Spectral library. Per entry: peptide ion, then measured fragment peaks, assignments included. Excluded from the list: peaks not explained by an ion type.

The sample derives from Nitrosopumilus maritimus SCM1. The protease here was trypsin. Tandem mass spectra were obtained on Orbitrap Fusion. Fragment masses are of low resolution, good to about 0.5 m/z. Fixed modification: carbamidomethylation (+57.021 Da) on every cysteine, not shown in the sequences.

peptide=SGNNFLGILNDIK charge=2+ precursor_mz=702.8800
129.1:121 = y1-H2O | 145.1:54 = b2 | 147.2:134 = y1 | 259.1:111 = b3 | 260.2:157 = y2 |
345.2:54 = a4 | 355.1:89 = b4-H2O | 356.1:186 = b4-NH3 | 357.2:65 = b4-NH3 M+1 | 373.2:336 = b4 |
375.2:97 = y3 | 489.3:257 = y4 | 503.2:170 = b5-NH3 | 520.2:211 = b5 | 602.4:379 = y5 |
603.3:68 = y5 M+1 | 616.3:75 = b6-NH3 | 633.3:83 = b6 | 715.5:100 = y6 | 772.5:1000 = y7 |
773.5:344 = y7 M+1 | 786.4:55 = b8-NH3 | 885.6:772 = y8 | 886.6:278 = y8 M+1 | 1032.7:289 = y9 |
1033.6:117 = y9 M+1 | 1146.7:269 = y10 | 1147.7:151 = y10 M+1
Certainty: 99%

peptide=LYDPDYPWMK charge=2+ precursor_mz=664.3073
129.1:57 = y1-H2O | 136.1:739 = immonium Y | 147.2:97 = y1 | 249.2:848 = a2 | 277.2:186 = b2 |
278.2:94 = y2 | 392.2:244 = b3 | 464.2:49 = y3 | 468.7:241 = y7^2 | 471.3:68 = b4-H2O |
543.4:41 = y4-H2O | 561.4:592 = y4 | 562.3:176 = y4 M+1 | 706.4:43 = y5-H2O | 724.4:348 = y5 |
725.4:154 = y5 M+1 | 767.4:44 = b6 | 839.4:129 = y6 | 936.5:1000 = y7 | 937.5:479 = y7 M+1 |
1051.5:484 = y8 | 1052.5:234 = y8 M+1 | 1214.6:122 = y9 | 1215.6:82 = y9 M+1
Certainty: 99%

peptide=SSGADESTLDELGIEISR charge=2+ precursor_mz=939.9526
175.1:232 = b2 or y1 | 214.1:261 = b3-H2O | 232.1:125 = b3 | 244.1:177 = y2-H2O | 262.1:555 = y2 |
275.1:124 = a4 | 303.2:148 = b4 | 358.2:139 = y3-NH3 | 375.3:231 = y3 | 400.2:147 = b5-H2O |
418.2:193 = b5 | 504.3:417 = y4 | 505.2:145 = y4 M+1 | 529.2:211 = b6-H2O | 530.2:99 = b6-H2O M+1 |
547.2:198 = b6 | 617.5:138 = y5 | 674.4:868 = y6 | 675.5:279 = y6 M+1 | 717.3:126 = b8-H2O |
735.5:126 = b8 | 787.5:545 = y7 | 788.5:168 = y7 M+1 | 789.1:97 = y14^2 | 830.4:161 = b9-H2O |
898.5:113 = y8-H2O | 899.5:133 = y8-NH3 | 916.5:394 = y8 | 917.6:194 = y8 M+1 | 1031.6:1000 = y9 |
1032.6:720 = y9 M+1 | 1144.7:667 = y10 | 1145.7:475 = y10 M+1 | 1245.8:640 = y11 | 1246.7:357 = y11 M+1 |
1332.8:732 = y12 | 1333.8:758 = y12 M+1 | 1461.8:170 = y13 | 1504.7:151 = b15 | 1576.8:256 = y14 |
1577.9:256 = y14 M+1
Certainty: 99%

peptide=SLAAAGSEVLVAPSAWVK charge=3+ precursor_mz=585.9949
147.1:447 = y1 | 159.1:141 = immonium W | 173.1:611 = a2 | 201.2:503 = b2 | 244.2:143 = a3 |
272.2:209 = b3 | 343.2:142 = b4 | 344.2:416 = y6^2 or b8^2 | 414.3:180 = b5 | 471.3:119 = b6 |
590.3:117 = y5 | 669.4:204 = b8-H2O or y6-H2O | 687.4:1000 = y6 | 688.5:370 = y6 M+1 | 743.0:114 = y15^2 |
758.5:594 = y7 | 759.4:339 = y7 M+1 | 786.5:228 = b9 | 787.5:130 = b9 M+1 | 857.5:459 = y8 |
858.5:296 = y8 M+1 | 899.5:130 = b10 | 970.6:228 = y9 | 971.6:123 = y9 M+1
Certainty: 99%